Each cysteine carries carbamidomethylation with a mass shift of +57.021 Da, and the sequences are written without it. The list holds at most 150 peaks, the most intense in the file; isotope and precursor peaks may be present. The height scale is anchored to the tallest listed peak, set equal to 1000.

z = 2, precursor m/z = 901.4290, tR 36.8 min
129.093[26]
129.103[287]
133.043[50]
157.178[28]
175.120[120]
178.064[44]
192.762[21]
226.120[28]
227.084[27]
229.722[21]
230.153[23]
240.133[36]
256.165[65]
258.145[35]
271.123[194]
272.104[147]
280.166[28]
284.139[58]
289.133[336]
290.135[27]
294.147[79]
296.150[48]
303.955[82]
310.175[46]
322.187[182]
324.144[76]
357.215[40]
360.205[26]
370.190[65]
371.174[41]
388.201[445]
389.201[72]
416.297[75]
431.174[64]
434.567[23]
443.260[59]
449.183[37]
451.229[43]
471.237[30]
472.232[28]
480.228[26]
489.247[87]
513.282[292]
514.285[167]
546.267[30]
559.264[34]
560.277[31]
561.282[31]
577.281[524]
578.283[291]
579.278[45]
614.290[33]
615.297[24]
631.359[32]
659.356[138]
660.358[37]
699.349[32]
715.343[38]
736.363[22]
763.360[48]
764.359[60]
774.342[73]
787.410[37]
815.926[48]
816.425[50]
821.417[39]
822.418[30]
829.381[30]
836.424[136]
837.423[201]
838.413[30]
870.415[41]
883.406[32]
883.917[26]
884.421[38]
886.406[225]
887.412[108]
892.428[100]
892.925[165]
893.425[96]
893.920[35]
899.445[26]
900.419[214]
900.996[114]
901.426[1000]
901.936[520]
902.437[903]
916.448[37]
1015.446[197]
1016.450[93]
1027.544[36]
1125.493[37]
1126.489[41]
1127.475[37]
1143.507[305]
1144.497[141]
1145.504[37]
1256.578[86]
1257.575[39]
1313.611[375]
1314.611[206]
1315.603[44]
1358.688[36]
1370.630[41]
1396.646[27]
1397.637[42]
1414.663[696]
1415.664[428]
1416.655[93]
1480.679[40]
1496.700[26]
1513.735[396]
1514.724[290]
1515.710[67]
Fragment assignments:
175.120  y1
322.187  y2
451.229  y3
614.290  y4
715.343  y5
829.381  y6
886.406  y7
1015.446  y8
1143.507  y9
1256.578  y10
1313.611  y11
1414.663  y12
1513.735  y13
821.417  y14(2+)
289.133  b2
388.201  b3
489.247  b4
546.267  b5
659.356  b6
787.410  b7
916.448  b8
1480.679  b13
1125.493  y9-18
1126.489  y9-17
1396.646  y12-18
1397.637  y12-17
1496.700  y13-17
271.123  b2-18
272.104  b2-17
370.190  b3-18
371.174  b3-17
471.237  b4-18
899.445  b8-17
133.043  a1
360.205  a3
631.359  a6
892.428  precursor-18(2+)
892.925  precursor-17(2+)
901.426  precursor(2+)
240.133  internal-VTG-18
258.145  internal-VTG
290.135  b2+i
389.201  b3+i
615.297  y4+i
660.358  b6+i
887.412  y7+i
893.425  precursor-17(2+)+i
893.920  precursor-17(2+)+2i
1016.450  y8+i
1257.575  y10+i
1314.611  y11+i
1315.603  y11+2i
1415.664  y12+i
Candidate peptides:
* CKVTGLQEGNTYEFR: 99%
Modifications: only the fixed ones
Chemical formula: C77H120N22O26S
Monoisotopic mass: 1800.8465 Da
Precursor mass error: -1.7 ppm
Bonds covered: 14 of 14
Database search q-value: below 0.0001
Taxon: Mus musculus

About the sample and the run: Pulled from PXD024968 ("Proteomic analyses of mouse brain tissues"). The sample was taken from Mus musculus. The digest was prepared with trypsin. Instrument used: Q Exactive HF. Fragmentation used: HCD.